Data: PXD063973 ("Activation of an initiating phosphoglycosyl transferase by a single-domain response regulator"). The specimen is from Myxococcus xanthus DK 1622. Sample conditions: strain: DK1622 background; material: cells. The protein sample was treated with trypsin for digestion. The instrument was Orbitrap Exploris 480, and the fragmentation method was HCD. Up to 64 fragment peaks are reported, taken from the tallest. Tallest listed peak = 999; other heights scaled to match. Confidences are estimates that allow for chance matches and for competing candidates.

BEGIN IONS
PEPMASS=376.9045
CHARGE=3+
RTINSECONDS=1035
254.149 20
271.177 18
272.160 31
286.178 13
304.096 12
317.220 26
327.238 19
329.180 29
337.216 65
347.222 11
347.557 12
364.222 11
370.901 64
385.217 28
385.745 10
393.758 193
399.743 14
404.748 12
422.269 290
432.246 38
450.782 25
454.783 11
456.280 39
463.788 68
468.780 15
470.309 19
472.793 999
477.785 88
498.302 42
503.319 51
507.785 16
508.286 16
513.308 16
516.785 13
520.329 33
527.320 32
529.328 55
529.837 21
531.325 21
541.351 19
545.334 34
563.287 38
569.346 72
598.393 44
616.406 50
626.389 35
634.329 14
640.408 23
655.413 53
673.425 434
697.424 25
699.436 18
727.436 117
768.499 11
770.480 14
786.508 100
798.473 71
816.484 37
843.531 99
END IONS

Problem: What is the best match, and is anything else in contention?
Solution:
1. LAKETAAILAK (very likely, 95%)

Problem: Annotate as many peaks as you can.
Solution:
  272.160 b5^2+
  329.180 internal AKE
  370.901 parent-H2O^3+
  399.743 b8^2+
  456.280 b9^2+
  463.788 y9-H2O^2+
  472.793 y9^2+
  770.480 a8
  798.473 b8
  816.484 y8
Likely also present: VRELAMDGIK, 3+, precursor 377.88. Ions: y3 317.220, b3 385.217, y4 432.246, b4 498.302, y5 563.287